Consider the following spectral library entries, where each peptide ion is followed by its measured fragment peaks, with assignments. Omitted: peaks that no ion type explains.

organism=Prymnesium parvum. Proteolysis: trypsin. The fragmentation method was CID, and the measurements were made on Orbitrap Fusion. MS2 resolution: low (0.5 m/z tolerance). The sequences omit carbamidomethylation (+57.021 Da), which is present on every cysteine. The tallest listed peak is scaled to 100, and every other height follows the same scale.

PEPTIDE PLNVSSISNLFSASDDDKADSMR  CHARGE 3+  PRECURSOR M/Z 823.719
(325.2 24) (b(3))
(393.2 11) (y(3))
(396.2 13) (a(4))
(407.2 4) (b(4)-NH3)
(424.2 24) (b(4))
(494.3 5) (b(5)-NH3)
(511.3 7) (b(5))
(579.3 5) (y(5))
(598.3 3) (b(6))
(605.8 3) (y(11) 2+)
(693.4 7) (b(7)-H2O)
(707.4 5) (y(6))
(711.4 3) (b(7))
(722.8 7) (y(13) 2+)
(836.4 4) (y(15) 2+)
(879.9 41) (y(16) 2+)
(936.4 18) (y(17) 2+)
(980.0 38) (y(18) 2+)
(1023.5 100) (y(19) 2+)
(1052.4 3) (y(9))
(1073.1 24) (y(20) 2+)
(1130.0 96) (y(21) 2+)
(1139.4 7) (y(10))
(1140.4 3) (y(10) isotope)
(1186.6 8) (y(22) 2+)
(1297.6 7) (y(12))
Chance of being right: 99%

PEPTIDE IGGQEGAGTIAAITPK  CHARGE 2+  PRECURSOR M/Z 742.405
(244.2 13) (y(2))
(345.2 62) (y(3))
(356.2 12) (b(4))
(458.4 10) (y(4))
(485.2 22) (b(5))
(529.3 30) (y(5))
(595.3 14) (b(7)-H2O)
(600.3 24) (y(6))
(613.5 8) (b(7))
(657.4 9) (y(14) 2+)
(696.4 10) (y(7)-NH3)
(713.4 9) (y(7))
(733.4 100) (p-H2O 2+)
(753.4 8) (b(9)-H2O)
(814.5 18) (y(8))
(871.6 92) (y(9))
(884.5 15) (b(10))
(937.5 8) (b(11)-H2O)
(942.6 25) (y(10))
(955.5 9) (b(11))
(999.6 91) (y(11))
(1026.5 8) (b(12))
(1121.5 21) (b(13)-H2O)
(1139.7 28) (b(13))
(1222.7 11) (b(14)-H2O)
(1240.8 10) (b(14))
Chance of being right: 99%

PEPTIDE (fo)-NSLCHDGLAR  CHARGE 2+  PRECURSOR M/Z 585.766
(175.2 9) (y(1))
(230.1 9) (b(2))
(246.2 12) (y(2))
(315.2 5) (a(3))
(325.2 15) (b(3)-H2O)
(343.1 24) (b(3))
(359.3 8) (y(3))
(414.7 20) (y(7) 2+)
(416.3 57) (y(4))
(471.3 19) (y(8) 2+)
(513.3 6) (y(5)-H2O)
(514.9 8) (y(9) 2+)
(531.3 60) (y(5))
(576.8 100) (p-H2O 2+)
(640.3 17) (b(5))
(668.4 92) (y(6))
(755.3 38) (b(6))
(811.5 7) (y(7)-NH3)
(828.4 87) (y(7))
(925.5 9) (b(8))
(996.5 21) (b(9))
Chance of being right: 90%